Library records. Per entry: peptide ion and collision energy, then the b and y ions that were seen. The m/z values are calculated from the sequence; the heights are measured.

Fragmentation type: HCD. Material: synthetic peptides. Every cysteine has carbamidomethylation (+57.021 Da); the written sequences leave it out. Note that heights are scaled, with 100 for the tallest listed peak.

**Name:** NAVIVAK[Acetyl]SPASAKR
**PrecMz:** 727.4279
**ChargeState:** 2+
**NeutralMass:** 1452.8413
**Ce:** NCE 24
# m/z,Height,Annotation
175.119,15,y1
186.087,21,b2
285.156,98,b3
374.251,3,y3
398.240,60,b4
497.308,30,b5
528.812,9,y10 2+
568.345,19,b6
585.354,61,y11 2+
629.373,48,y6
634.888,46,y12 2+
716.405,71,y7
738.451,18,b7
825.483,16,b8
886.510,52,y8
957.548,99,y9
1056.616,100,y10
1169.700,65,y11

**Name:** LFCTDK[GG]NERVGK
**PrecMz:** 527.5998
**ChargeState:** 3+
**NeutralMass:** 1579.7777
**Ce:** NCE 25
# m/z,Height,Annotation
204.134,1,y2
261.160,9,b2
421.190,2,b3
472.767,3,y7 2+
530.281,3,y8 2+
580.805,15,y9 2+
660.820,100,y10 2+
702.389,1,y6
734.354,39,y11 2+

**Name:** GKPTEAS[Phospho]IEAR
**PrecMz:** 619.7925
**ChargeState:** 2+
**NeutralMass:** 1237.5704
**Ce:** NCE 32
# m/z,Height,Annotation
175.119,11,y1
186.124,40,b2
246.156,19,y2
375.199,10,y3
384.224,3,b4
488.283,12,y4
527.234,100,y9 2+
655.281,7,y5
726.318,8,y6
855.361,8,y7
1053.461,27,y9

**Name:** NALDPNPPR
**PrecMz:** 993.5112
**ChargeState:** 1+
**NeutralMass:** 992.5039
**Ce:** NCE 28
# m/z,Height,Annotation
175.119,3,y1
369.224,6,y3
414.198,1,b4
580.320,100,y5

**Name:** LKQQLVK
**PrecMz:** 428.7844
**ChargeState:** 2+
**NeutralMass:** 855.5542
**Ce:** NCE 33
# m/z,Height,Annotation
147.113,100,y1
242.186,18,b2
244.166,27,y4 2+
246.181,26,y2
308.195,3,y5 2+
359.265,17,y3
370.245,7,b3
372.242,41,y6 2+
487.324,19,y4
498.303,23,b4
611.388,10,b5
615.382,95,y5
710.456,4,b6
743.477,53,y6

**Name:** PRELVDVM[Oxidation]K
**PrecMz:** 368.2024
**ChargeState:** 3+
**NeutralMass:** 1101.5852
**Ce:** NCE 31
# m/z,Height,Annotation
147.113,10,y1
192.106,19,b3 2+
248.648,13,b4 2+
254.161,29,b2
294.148,38,y2
355.695,5,b6 2+
383.204,79,b3
393.217,15,y3
496.288,100,b4
508.244,32,y4
595.356,5,b5
607.312,4,y5
710.383,12,b6